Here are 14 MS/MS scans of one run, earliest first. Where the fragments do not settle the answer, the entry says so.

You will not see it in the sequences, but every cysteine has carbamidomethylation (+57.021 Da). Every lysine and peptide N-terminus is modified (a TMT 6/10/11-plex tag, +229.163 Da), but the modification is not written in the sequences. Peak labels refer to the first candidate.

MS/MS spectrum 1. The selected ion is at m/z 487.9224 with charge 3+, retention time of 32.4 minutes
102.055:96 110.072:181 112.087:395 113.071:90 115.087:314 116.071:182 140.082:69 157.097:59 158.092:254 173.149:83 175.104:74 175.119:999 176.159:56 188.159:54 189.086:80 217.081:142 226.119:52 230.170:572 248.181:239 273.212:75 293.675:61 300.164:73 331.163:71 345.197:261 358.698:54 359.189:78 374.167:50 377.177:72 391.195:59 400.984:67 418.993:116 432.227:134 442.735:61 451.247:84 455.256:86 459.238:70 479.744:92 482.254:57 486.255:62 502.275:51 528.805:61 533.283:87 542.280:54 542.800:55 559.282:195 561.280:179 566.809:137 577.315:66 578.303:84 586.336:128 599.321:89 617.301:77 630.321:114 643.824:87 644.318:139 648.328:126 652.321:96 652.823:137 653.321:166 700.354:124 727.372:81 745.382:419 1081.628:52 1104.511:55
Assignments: nothing assigned
ID: not identified

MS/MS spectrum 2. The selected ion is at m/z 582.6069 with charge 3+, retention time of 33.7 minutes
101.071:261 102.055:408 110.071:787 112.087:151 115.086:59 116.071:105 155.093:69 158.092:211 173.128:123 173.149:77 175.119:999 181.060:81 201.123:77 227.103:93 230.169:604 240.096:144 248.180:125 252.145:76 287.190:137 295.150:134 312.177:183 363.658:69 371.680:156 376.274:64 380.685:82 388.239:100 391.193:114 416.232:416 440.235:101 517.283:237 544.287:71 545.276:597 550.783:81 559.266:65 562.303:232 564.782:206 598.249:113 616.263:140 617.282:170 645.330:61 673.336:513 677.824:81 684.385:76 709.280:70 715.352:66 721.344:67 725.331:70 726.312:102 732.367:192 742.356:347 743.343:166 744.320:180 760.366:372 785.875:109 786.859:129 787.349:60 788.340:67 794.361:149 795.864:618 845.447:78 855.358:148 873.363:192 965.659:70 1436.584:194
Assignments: nothing assigned
ID: unassigned

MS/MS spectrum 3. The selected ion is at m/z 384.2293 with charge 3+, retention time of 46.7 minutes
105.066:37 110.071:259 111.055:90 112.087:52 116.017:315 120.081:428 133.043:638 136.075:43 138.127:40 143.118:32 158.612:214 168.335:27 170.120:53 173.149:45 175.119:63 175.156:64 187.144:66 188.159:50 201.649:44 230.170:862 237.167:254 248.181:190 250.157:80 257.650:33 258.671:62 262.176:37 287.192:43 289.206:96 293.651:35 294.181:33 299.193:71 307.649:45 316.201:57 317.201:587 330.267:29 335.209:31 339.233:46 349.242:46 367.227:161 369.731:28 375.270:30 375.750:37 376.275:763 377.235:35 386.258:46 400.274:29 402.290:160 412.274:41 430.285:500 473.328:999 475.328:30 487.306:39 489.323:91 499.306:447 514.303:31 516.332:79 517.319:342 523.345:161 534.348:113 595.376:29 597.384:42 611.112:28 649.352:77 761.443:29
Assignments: 376.275: y1+ +K, 473.328: y2+ +P, 237.167: y2++, 317.201: b1+ +S, 289.206: a1+, 230.170: cleaved tag
ID: SGATMPK at M+1 (moderate)

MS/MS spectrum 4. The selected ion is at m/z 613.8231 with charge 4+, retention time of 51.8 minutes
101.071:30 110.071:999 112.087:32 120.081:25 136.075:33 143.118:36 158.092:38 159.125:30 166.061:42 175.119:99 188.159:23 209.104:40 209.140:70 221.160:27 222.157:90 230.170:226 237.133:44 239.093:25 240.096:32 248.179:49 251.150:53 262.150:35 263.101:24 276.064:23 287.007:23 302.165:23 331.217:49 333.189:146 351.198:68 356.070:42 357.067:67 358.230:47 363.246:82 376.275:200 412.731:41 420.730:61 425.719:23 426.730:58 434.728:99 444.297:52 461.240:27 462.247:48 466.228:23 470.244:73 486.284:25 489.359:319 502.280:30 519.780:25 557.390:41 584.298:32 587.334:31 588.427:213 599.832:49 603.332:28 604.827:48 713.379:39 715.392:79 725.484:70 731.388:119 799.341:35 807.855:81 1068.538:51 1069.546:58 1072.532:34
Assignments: 376.275: y1+ +K, 489.359: y2+ +L, 588.427: y3+ +V, 725.484: y4+ +H, 363.246: y4++, 358.230: b1+ +Q, 486.284: b2+ +Q, 587.334: b3+ +T, 715.392: b4+ +Q, 434.728: b5++ +H(ox), 470.244: b6++ +A, 519.780: b7++ +V, 584.298: b8++ +E, 807.855: b12++, 425.719: b5-H2O++, 461.240: b6-H2O++, 799.341: b12-NH3++, 209.140: HV-CO internal, 237.133: HV internal, 251.150: IH internal, 276.064: DC internal, 101.071: imm(Q), 110.071: imm(H), 230.170: cleaved tag
ID: QQTQH(ox)AVEGDCDIHVLK (weak)

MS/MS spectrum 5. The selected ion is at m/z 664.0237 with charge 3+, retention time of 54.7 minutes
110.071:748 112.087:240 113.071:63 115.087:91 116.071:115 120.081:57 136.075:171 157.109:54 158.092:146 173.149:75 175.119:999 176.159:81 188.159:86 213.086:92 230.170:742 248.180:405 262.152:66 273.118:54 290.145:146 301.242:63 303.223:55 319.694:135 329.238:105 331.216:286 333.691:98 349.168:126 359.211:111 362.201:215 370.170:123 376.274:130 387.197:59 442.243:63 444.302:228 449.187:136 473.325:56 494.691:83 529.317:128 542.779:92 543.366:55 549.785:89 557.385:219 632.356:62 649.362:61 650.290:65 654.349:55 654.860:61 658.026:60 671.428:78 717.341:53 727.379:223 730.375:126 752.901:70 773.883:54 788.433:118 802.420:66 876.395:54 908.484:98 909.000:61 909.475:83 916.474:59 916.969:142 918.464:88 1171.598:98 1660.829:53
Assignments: nothing assigned
ID: no confident match

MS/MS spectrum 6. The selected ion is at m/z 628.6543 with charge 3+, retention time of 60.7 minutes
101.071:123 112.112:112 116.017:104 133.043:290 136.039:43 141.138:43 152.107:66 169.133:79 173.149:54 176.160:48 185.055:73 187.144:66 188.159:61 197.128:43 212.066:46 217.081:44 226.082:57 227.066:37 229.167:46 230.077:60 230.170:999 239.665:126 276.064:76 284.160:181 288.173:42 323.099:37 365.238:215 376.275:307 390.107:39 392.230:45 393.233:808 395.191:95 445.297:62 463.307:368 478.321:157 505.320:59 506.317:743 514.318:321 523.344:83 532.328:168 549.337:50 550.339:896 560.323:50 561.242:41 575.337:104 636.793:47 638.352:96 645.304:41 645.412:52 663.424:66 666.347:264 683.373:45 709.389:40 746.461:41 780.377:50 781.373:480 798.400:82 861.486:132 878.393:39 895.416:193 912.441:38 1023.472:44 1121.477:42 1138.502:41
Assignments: 376.275: y1+ +K, 463.307: y2+ +S, 550.339: y3+ +S, 663.424: y4+ +I, 746.461: y5+ +T(-h2o), 861.486: y6+ +D, 393.233: b1+ +Y, 506.317: b2+ +I, 666.347: b3+ +C, 781.373: b4+ +D, 895.416: b5+ +N, 1023.472: b6+ +Q, 1138.502: b7+ +D, 445.297: y2-H2O+, 532.328: y3-H2O+, 645.412: y4-H2O+, 878.393: b5-NH3+, 1121.477: b7-NH3+, 365.238: a1+, 478.321: a2+, 638.352: a3+, 169.133: T(-h2o)I-CO internal, 197.128: T(-h2o)I internal, 230.077: DN internal, 276.064: CD internal, 284.160: T(-h2o)IS internal, 390.107: CDN internal, 101.071: imm(Q), 133.043: imm(C(cam)), 230.170: cleaved tag
ID: YICDNQDT(-h2o)ISSK (moderate) or YICDNQDTIS(-h2o)SK (very weak)
These differ only in where the modification sits.

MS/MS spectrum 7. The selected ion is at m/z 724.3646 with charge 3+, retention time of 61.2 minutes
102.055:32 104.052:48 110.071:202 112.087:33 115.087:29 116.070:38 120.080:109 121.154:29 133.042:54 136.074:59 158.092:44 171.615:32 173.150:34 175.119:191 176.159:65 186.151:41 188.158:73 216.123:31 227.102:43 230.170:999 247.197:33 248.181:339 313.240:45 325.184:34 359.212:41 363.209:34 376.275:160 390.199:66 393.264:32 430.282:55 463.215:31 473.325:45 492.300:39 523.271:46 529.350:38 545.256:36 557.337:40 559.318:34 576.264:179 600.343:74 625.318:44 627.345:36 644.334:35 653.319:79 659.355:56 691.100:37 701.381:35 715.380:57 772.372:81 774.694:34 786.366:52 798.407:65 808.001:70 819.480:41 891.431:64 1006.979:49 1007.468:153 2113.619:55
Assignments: 175.119: y1+ +R, 600.343: y5+, 559.318: y7++ +CK, 659.355: y9++ +AE, 798.407: y11++ +FM, 891.431: y13++ +AD, 390.199: b1+ +C, 576.264: b3+ +AD, 786.366: b9++, 158.092: y1-NH3+, 325.184: PQV internal, 102.055: imm(E), 104.052: imm(M), 112.087: imm(R-NH3), 120.080: imm(F), 133.042: imm(C(cam)), 230.170: cleaved tag
ID: CADFMAECKPQVTR (moderate)

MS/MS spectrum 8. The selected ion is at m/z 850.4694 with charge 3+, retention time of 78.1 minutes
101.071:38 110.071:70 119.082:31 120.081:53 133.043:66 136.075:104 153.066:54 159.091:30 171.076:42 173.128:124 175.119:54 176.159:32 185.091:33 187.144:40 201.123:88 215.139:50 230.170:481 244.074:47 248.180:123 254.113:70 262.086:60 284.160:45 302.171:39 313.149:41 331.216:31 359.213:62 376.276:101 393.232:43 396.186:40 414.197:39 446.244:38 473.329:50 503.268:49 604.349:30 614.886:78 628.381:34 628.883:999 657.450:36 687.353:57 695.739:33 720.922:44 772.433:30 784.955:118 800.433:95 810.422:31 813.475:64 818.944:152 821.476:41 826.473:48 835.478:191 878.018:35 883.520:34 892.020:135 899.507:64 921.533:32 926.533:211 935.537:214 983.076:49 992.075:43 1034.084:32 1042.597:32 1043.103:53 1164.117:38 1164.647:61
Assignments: 359.213: b1+ +E, 446.244: b2+ +S, 503.268: b3+ +G, 687.353: b5+ +PS, 800.433: b6+ +L, 899.507: b7+ +V, 628.883: b8++ +K, 720.922: b10++ +PS, 784.955: b11++ +Q, 835.478: b12++ +T, 892.020: b13++ +L, 935.537: b14++ +S, 992.075: b15++ +L, 1042.597: b16++ +T, 826.473: b12-H2O++, 926.533: b14-H2O++, 983.076: b15-H2O++, 1034.084: b16-NH3++, 331.216: a1+, 772.433: a6+, 173.128: SL-CO internal, 185.091: PS internal, 187.144: TL-CO internal, 201.123: SL internal, 215.139: TL internal, 244.074: TC-H2O internal, 262.086: TC internal, 284.160: TLS-H2O internal, 302.171: TLS internal, 313.149: PSQ internal, 414.197: PSQT internal, 657.450: SLVK internal, 101.071: imm(Q), 133.043: imm(C(cam)), 230.170: cleaved tag, 1043.103: b16++ isotope
ID: ESGPSLVKPSQTLSLTCTVS (very strong)
Modified residues: only the fixed ones | Formula: C104[13C]8H191N25[15N]2O37S | Theoretical neutral mass: 2548.3824 Da | Order taken from the database: P4-S5, P9-S10, C17-S20

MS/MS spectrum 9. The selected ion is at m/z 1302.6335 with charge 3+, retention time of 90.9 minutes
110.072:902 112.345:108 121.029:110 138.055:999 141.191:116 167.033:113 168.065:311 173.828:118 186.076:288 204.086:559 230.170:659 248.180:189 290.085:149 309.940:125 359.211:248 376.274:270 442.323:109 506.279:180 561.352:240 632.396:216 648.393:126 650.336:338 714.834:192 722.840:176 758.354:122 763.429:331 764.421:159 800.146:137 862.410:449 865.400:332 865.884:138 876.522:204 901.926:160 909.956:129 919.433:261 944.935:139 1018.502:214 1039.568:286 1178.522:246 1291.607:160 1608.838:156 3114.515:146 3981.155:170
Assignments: 376.274: y1+ +K, 561.352: y3+ +GQ, 632.396: y4+ +A, 763.429: y5+ +M, 876.522: y6+ +I, 1039.568: y7+ +Y, 359.211: b1+ +E, 506.279: b2+ +F, 650.336: b4+ +GS, 862.410: b6+ +PD, 919.433: b7+ +G, 1018.502: b8+ +V, 1178.522: b9+ +C, 1291.607: b10+ +L, 714.834: b11++ +H, 758.354: b12++ +S, 865.400: b14++ +VD, 110.072: imm(H), 230.170: cleaved tag
ID: EFGSPDGVCLHSVDAAFTCP(ox)GSSQLYIMAGQK at M+2 (very strong)
Modified residues: oxidation on P20 | Formula: C164[13C]8H265N41[15N]2O54S3 | Theoretical neutral mass: 3902.8683 Da | Order taken from the database: G3-S4, P5-D6, V13-D14, A15-L25, G30-Q31

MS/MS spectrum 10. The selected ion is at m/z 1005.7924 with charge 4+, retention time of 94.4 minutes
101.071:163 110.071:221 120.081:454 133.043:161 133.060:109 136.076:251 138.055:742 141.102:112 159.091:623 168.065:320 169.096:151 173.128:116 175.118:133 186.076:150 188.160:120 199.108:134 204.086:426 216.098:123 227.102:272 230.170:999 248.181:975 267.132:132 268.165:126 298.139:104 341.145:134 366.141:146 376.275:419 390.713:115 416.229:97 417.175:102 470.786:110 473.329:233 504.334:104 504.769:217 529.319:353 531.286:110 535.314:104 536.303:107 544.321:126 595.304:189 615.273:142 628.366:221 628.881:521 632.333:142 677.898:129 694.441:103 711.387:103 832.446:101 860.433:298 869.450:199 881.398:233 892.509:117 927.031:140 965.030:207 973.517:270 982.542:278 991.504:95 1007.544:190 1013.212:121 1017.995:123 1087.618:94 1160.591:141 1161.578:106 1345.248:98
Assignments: 175.118: y1+ +R, 1017.995: y18++, 628.881: b8++, 927.031: b14-NH3++, 101.071: imm(Q), 120.081: imm(F), 133.043: imm(C(cam)), 136.076: imm(Y), 159.091: imm(W), 230.170: cleaved tag
ID: ESGPSLVKPSQTLSLTCTVSGFSLSSYAVDWVR at M+3 (very weak) or DPTM(ox)KLWCAAGVNLSGWKLSEDGPGNGVK (very weak)
More than one peptide fits the precursor and some of the fragments.

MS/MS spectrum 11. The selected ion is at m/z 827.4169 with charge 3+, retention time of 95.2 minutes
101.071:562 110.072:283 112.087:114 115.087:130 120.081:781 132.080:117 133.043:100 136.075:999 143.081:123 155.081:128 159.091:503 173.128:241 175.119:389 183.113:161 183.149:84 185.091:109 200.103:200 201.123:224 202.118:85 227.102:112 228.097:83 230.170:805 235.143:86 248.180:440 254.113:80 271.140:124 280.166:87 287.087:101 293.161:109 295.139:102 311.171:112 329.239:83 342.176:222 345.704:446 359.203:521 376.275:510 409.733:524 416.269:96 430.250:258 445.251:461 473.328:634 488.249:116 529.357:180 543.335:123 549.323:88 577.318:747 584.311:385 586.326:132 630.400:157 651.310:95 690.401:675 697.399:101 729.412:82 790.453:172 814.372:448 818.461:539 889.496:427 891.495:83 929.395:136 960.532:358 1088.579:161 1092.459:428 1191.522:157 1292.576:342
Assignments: 175.119: y1+ +R, 359.203: y3+ +PS, 488.249: y4+ +E, 651.310: y5+ +Y, 814.372: y6+ +Y, 929.395: y7+ +D, 1092.459: y8+ +Y, 1191.522: y9+ +V, 1292.576: y10+ +T, 430.250: b2+ +AE, 577.318: b3+ +F, 690.401: b4+ +L, 818.461: b5+ +Q, 889.496: b6+ +A, 960.532: b7+ +A, 342.176: y3-NH3+, 549.323: a3+, 115.087: AA-CO internal, 143.081: AA internal, 173.128: VT-CO internal, 183.113: VT-H2O internal, 185.091: PS internal, 200.103: QA internal, 201.123: VT internal, 227.102: EP internal, 271.140: QAA internal, 101.071: imm(Q), 112.087: imm(R-NH3), 120.081: imm(F), 136.075: imm(Y), 230.170: cleaved tag
ID: AEFLQAAQVTVYDYYEPSR at M+1 (very strong)
Modified residues: only the fixed ones | Formula: C111[13C]4H168N25[15N]O35 | Theoretical neutral mass: 2478.2270 Da | Order taken from the database: A1-E2, Q8-V9, P17-S18

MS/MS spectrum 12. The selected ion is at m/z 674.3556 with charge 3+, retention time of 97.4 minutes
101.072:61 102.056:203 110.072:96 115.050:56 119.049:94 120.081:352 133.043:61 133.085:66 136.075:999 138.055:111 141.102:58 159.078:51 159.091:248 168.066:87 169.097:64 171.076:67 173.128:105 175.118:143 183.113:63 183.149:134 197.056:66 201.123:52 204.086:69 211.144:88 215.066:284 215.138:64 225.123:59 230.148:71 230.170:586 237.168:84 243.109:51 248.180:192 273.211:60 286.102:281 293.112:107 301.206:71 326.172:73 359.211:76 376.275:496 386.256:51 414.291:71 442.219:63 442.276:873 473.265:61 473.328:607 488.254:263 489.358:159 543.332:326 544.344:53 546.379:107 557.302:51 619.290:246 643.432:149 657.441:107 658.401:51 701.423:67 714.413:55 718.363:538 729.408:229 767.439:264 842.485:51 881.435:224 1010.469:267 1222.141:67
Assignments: 175.118: y1+ +R, 442.276: y4+ +PLG, 557.302: y5+ +D, 359.211: b1+ +E, 488.254: b2+ +E, 619.290: b3+ +M, 718.363: b4+ +V, 881.435: b5+ +Y, 1010.469: b6+ +E, 326.172: LDP internal, 102.056: imm(E), 136.075: imm(Y), 230.170: cleaved tag
ID: EEMVYELNP(ox)LDPLGR at M+1 (very weak)

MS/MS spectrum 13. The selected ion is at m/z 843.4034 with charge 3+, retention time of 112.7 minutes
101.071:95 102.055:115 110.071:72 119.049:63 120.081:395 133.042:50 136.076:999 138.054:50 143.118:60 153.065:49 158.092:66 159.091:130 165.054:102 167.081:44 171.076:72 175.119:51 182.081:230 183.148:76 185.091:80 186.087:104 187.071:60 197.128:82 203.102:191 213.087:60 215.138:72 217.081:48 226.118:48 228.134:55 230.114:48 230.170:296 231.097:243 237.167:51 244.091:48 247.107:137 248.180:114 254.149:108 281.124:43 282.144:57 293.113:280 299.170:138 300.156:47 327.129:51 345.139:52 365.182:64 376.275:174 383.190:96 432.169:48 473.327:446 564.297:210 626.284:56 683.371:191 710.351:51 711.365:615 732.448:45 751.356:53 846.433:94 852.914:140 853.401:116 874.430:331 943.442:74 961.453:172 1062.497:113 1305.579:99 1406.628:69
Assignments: 182.081: y1+ +Y, 564.297: b4+, 711.365: b5+ +F, 874.430: b6+ +Y, 961.453: b7+ +S, 1062.497: b8+ +T, 1305.579: b10+ +QD, 1406.628: b11+ +T, 293.113: y2-H2O+, 943.442: b7-H2O+, 683.371: a5+, 846.433: a6+, 158.092: NA-CO internal, 186.087: NA internal, 187.071: EG internal, 197.128: TI-H2O internal, 203.102: TE-CO internal, 213.087: TE-H2O internal, 215.138: TI internal, 217.081: DT internal, 228.134: IN internal, 230.114: TQ internal, 231.097: TE internal, 244.091: QD internal, 282.144: IEG-H2O internal, 299.170: INA internal, 300.156: IEG internal, 327.129: TQD-H2O internal, 345.139: TQD internal, 432.169: STQD internal, 101.071: imm(Q), 102.055: imm(E), 120.081: imm(F), 136.076: imm(Y), 230.170: cleaved tag
ID: YGGGFYSTQDTINAIEGLTEY (strong)
Modified residues: only the fixed ones | Formula: C111[13C]4H167N24[15N]O39 | Theoretical neutral mass: 2527.1958 Da | Order taken from the database: Y1-G4, Q9-D10, I12-E20

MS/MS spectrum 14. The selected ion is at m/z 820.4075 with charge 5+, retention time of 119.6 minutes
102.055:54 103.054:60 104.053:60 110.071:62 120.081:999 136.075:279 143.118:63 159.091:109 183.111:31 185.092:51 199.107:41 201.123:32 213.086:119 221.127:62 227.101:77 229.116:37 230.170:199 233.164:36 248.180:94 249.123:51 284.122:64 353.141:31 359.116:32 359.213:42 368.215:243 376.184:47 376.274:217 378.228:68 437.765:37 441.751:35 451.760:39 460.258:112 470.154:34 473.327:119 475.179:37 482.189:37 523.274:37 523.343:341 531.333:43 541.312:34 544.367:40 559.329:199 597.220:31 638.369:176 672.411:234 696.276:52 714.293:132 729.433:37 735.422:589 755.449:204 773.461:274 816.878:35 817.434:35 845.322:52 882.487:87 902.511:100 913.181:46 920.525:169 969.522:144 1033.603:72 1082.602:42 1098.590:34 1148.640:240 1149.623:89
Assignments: 376.274: y1+ +K, 523.343: y2+ +F, 638.369: y3+ +D, 735.422: y4+ +P, 368.215: y4++, 882.487: y5+ +F, 441.751: y5++, 969.522: y6+ +S, 1082.602: y7+ +I, 359.213: b1+ +E, 460.258: b2+ +T, 559.329: b3+ +V, 672.411: b4+ +L, 773.461: b5+ +T, 920.525: b6+ +F, 1033.603: b7+ +I, 1148.640: b8+ +D, 541.312: b3-H2O+, 755.449: b5-H2O+, 902.511: b6-H2O+, 531.333: a3+, 183.111: TV-H2O internal, 185.092: DP-CO internal, 199.107: PE-CO internal, 201.123: TV internal, 213.086: DP internal, 221.127: TF-CO internal, 227.101: PE internal, 229.116: ID internal, 249.123: TF internal, 284.122: PEG internal, 376.184: FID internal, 102.055: imm(E), 104.053: imm(M), 120.081: imm(F), 136.075: imm(Y), 230.170: cleaved tag
ID: ETVLTFIDPEGSEVDMVEENDYTGIISFPDFK at M+3 (moderate) or ETVLTFIDPEGSEVDMVEEN(deam)DYTGIISFPDFK at M+2 (very weak)
Either deamidation, or the instrument picked a heavier isotope.

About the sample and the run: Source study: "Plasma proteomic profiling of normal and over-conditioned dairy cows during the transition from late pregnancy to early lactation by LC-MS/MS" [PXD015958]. Taxon: Bos taurus. Experimental condition: strain: Holstein; material: blood plasma. The protease used was trypsin. Instrument of acquisition: Q Exactive Plus.